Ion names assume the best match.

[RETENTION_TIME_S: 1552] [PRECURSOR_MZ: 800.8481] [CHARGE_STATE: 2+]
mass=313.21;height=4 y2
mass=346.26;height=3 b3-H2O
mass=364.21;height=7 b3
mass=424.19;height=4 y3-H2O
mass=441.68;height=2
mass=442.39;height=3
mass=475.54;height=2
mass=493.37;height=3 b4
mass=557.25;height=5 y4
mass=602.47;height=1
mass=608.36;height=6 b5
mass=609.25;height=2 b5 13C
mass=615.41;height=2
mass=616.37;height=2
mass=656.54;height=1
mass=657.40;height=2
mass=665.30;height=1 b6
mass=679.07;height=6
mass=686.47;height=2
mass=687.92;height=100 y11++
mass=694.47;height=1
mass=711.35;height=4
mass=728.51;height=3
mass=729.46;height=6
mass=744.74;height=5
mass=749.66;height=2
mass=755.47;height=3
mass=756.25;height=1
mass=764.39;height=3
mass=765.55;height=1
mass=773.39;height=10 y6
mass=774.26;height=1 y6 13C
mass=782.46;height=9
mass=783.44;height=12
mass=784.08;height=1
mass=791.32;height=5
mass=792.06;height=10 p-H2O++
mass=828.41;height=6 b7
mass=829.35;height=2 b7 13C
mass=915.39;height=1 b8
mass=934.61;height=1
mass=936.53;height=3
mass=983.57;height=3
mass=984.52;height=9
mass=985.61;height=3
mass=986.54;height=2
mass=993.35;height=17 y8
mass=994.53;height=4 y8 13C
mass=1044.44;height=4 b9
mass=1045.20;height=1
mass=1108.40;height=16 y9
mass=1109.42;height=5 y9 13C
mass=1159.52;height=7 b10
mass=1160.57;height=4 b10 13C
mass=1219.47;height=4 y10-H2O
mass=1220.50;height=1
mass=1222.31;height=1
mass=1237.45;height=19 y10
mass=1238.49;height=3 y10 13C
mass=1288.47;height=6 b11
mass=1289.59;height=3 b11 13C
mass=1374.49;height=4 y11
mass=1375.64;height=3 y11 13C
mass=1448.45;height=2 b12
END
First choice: IIHEDGYSEDEC[Carbamidomethyl]K[Label:13C(6)]
How sure: 99%
Mods: carbamidomethylation on C12 and a heavy SILAC label on K13
Error: -0.1 ppm
Share of listed intensity explained: 72%
Cleavages seen: 11 of 12
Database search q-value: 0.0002
Protein match: Guanine nucleotide-binding protein G(i) subunit alpha-3 (Gnai3, Q9DC51)
Order not fixed by the main ion series: none

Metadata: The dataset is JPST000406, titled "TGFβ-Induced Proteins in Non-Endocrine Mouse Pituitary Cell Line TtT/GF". This sample is of Mus musculus origin. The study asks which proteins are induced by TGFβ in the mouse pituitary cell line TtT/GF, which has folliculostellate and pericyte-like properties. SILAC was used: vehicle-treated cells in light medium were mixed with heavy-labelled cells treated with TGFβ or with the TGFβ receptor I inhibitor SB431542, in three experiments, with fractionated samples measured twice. The digestion used trypsin. MS instrument: LTQ Orbitrap. Fragments were measured at unit resolution, so match them within 0.5 m/z.